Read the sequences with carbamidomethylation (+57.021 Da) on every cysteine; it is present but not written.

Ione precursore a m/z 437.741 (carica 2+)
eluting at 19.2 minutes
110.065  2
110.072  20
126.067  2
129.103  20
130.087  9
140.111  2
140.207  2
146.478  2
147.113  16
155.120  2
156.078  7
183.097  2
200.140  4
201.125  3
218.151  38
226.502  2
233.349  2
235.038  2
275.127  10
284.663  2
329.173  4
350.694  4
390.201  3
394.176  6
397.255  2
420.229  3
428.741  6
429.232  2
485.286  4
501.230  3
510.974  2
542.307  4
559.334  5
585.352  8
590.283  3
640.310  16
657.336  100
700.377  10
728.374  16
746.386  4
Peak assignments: 129.103 -> y1-H2O, 130.087 -> y1-NH3, 147.113 -> y1, 200.140 -> y2-H2O, 201.125 -> y2-NH3, 218.151 -> y2, 329.173 -> b6(2+), 390.201 -> y4, 428.741 -> precursor-H2O(2+), 429.232 -> precursor-NH3(2+), 485.286 -> b4, 501.230 -> y5-H2O, 542.307 -> b5, 590.283 -> y6, 640.310 -> b6-NH3, 657.336 -> b6, 700.377 -> a7, 728.374 -> b7
Best hit: RKAEGDAK
Probability correct: 99%
Modified residues: none
Formula: C35H63N13O13
Calculated monoisotopic mass: 873.4668 Da
Intensity explained: 74%
Protein's organism: Homo sapiens
Observed mass: 873.467 Da
Order not shown by the fragments: R1-K2, A3-E4

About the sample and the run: Origin (species): Homo sapiens. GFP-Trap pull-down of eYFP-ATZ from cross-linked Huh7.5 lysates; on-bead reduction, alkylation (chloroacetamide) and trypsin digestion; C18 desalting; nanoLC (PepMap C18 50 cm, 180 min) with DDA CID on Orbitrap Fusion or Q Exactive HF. Recorded for this sample: strain: Huh7.5; material: hepatoma cells; treatment: transfected with eYFP-ATZ; extract: GFP-Trap pull-down of eYFP-ATZ. Digestion enzyme: trypsin. The fragmentation method was HCD.